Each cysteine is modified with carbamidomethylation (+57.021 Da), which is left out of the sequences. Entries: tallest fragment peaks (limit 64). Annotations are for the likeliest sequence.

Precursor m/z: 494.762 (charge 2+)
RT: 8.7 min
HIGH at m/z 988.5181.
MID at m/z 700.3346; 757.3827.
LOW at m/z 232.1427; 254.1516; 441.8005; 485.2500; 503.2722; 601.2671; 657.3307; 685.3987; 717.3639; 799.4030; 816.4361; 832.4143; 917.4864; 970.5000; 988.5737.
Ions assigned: 232.1427 is y2, 503.2722 is y4, 717.3639 is y6, 816.4361 is y7, 917.4864 is y8, 757.3827 is b7, 601.2671 is y5-17, 700.3346 is y6-17, 799.4030 is y7-17, 254.1516 is b3-18, 988.5181 is prec
Interpretation: ATVVDRDGR, near certain, 99%
Modified residues: none
Explained intensity: 88%
Cleavages seen: 5 of 8
Neutral mass: 987.509 Da
Stretches of unproven order: V4-D5, R6-D7, G8-R9

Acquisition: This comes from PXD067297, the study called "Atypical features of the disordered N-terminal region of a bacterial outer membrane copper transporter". Source species: Caulobacter vibrioides NA1000. Experimental condition: strain: NA1000; medium: PYE. Proteins were digested with trypsin. Source instrument: timsTOF Pro.